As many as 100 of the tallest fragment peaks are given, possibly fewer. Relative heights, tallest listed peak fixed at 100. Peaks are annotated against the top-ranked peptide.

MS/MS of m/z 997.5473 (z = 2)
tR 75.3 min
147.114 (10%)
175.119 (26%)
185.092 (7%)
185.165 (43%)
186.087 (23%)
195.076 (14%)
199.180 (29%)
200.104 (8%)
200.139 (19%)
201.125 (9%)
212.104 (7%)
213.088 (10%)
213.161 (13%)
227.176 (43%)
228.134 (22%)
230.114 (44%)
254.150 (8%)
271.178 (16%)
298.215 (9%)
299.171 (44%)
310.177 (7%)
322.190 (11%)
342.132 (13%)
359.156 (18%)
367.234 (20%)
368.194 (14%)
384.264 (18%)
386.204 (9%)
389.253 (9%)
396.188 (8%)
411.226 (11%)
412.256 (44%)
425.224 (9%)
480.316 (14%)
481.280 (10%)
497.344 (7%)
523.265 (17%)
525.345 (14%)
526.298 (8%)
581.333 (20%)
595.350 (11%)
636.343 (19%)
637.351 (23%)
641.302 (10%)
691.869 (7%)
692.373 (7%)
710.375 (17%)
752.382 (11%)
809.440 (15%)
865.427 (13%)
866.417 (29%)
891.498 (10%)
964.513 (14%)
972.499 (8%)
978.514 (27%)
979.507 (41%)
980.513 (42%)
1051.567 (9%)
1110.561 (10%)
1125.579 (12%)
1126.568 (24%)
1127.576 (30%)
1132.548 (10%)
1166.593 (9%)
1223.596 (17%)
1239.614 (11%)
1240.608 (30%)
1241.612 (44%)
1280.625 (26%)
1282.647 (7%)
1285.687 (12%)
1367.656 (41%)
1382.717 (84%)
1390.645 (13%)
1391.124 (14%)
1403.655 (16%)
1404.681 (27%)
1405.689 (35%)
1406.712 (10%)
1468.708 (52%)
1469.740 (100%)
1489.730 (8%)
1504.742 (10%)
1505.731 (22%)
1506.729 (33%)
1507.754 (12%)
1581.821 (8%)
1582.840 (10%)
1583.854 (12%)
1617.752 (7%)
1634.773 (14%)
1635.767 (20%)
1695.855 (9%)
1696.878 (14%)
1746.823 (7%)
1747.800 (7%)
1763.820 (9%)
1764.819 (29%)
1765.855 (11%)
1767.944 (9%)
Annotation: y1 at 147.114, y2 at 310.177, y3 at 411.226, y5 at 581.333, y6 at 710.375, y7 at 809.440, y9 at 1051.567, y11 at 1285.687, y12 at 1382.717, y12 2+ at 691.869, y13 at 1469.740, y14 at 1582.840, y15 at 1696.878, y16 at 1767.944, b2 at 227.176, b3 at 298.215, b4 at 412.256, b5 at 525.345, b15 at 1583.854, y6-H2O at 692.373, b6-NH3 at 595.350, a2 at 199.180, a4 at 384.264, a5 at 497.344, int. LAN at 299.171, int. ANIS at 386.204
Assignment: ILANISPSFEIVEGLTYK
Confidence in the match: 99%
Not ruled out: none
Mods: none
Chemical formula: C93H148N20O28
Calculated mass: 1993.0772 Da
Precursor mass error: +1.4 ppm
Intensity explained: 30%
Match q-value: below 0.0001
Order not shown by the fragments: S8-F9, E10-I11, G14-L15
Likely interfering peptide: TQEETYNFLNDLSNFR, charge 2, m/z 995.96; its peaks: y1 at 175.119, b2 at 230.114, y2 at 322.190, b3 at 359.156, y4 at 523.265, y5 at 636.343, y10 at 1239.614

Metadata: Material from Maribacter sp. MAR_2009_72 was analysed. Experimental condition: strain: MAR_2009_72 (DSM 29384); material: cells; medium: HaHa_100V with 0.3 g/L casamino acids; treatment: galactose; dose: 2 g/L; time: harvest at OD600 0.25. Proteins were digested with trypsin. Run on Q Exactive HF, fragmented with HCD.